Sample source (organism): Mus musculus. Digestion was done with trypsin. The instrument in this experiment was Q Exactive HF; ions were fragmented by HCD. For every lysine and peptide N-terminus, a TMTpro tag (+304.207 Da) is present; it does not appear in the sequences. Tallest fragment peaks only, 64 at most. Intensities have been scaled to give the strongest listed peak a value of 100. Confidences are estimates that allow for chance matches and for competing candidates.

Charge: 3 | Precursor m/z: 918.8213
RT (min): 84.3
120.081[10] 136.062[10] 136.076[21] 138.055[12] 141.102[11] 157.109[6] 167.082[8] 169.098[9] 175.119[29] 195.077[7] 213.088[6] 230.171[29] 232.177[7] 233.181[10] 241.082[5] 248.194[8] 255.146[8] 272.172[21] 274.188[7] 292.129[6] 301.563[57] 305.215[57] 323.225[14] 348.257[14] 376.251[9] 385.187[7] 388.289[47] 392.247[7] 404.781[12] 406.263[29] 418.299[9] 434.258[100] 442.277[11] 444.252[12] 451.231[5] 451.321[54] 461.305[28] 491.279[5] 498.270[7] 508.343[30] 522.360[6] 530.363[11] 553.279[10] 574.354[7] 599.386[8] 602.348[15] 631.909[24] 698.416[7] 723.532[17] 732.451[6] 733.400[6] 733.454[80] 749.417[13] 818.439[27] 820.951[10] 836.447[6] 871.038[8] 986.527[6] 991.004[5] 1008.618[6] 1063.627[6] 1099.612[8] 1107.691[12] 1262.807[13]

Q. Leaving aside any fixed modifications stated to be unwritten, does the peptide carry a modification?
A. Yes. On the peptide: phosphorylation on S5 and phosphorylation on S10.

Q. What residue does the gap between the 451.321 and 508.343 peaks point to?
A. The step is 57.022; glycine (G) has residue mass 57.021 and matches it.

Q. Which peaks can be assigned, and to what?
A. 120.081 = F immonium; 305.215 = whole tag; 406.263 = a1; 434.258 = b1; 451.321 = y1; 508.343 = y2; 574.354 = a3; 602.348 = b3; 631.909 = y6^2; 733.454 = y4; 749.417 = b4; 818.439 = b5-98; 871.038 = y11-98^2; 986.527 = b7-98; 1099.612 = b8-98; 1262.807 = y6

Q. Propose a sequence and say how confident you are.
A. EPAFS(ph)PALQS(ph)PKPQGK, probability 99%